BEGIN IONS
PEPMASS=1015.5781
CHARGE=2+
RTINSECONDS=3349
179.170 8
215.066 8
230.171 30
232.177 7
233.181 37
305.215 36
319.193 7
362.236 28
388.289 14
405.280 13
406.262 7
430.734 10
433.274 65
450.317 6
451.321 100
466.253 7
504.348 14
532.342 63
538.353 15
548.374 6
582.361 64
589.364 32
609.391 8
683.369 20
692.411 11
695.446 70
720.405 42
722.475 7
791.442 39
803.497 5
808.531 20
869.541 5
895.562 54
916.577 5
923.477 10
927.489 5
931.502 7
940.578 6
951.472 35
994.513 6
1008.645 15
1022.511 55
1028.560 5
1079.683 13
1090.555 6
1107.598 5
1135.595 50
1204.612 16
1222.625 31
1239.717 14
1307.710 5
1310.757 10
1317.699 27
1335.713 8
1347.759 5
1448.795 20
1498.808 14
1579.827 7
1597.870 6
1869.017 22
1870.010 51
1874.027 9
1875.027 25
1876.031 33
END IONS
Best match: (tmtpro)-GAVGMAC(cam)AISILMK(tmtpro)
Reliability: high
Also possible: none in contention
Modifications: a TMTpro tag on the N-terminus, carbamidomethylation on C7 and a TMTpro tag on K14 | Molecular formula: C76[13C]14H158N18[15N]4O23S3 | Calculated mass: 2029.1383 Da | Intensity explained: 72% | Cleavages seen: 13 of 13 | Protein: L-lactate dehydrogenase A chain (LDHA, P00338) | Residues: 29-42 | Precursor neutral mass: 2029.142 Da | Cleavage: one end was not made by the enzyme | Residues the ladder does not order: none
Interpreted peaks:
451.321  y1
695.446  y3
433.274  b2
582.361  y2
532.342  b3
1022.511  b8
895.562  y5
1135.595  b9
720.405  b5
791.442  b6
305.215  tag ion
951.472  b7
589.364  b4
1222.625  b10
362.236  b1
1317.699  b11-H2O
1448.795  b12
808.531  y4
1204.612  b10-H2O
1008.645  y6
1498.808  y11
1239.717  y8
504.348  a3
405.280  a2
1079.683  y7
692.411  a5
923.477  a7
1310.757  y9
1335.713  b11
1579.827  b13
1597.870  y12
994.513  a8
1107.598  a9
1307.710  a11

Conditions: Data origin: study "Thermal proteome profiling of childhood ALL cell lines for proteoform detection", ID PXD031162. Source organism: Homo sapiens. Sample details: material: cells; health: childhood B cell precursor acute lymphoblastic leukemia; extract: soluble protein after heat treatment; fraction: 56. Proteolysis: trypsin. Instrument used: Q Exactive HF. Fragmentation used: HCD.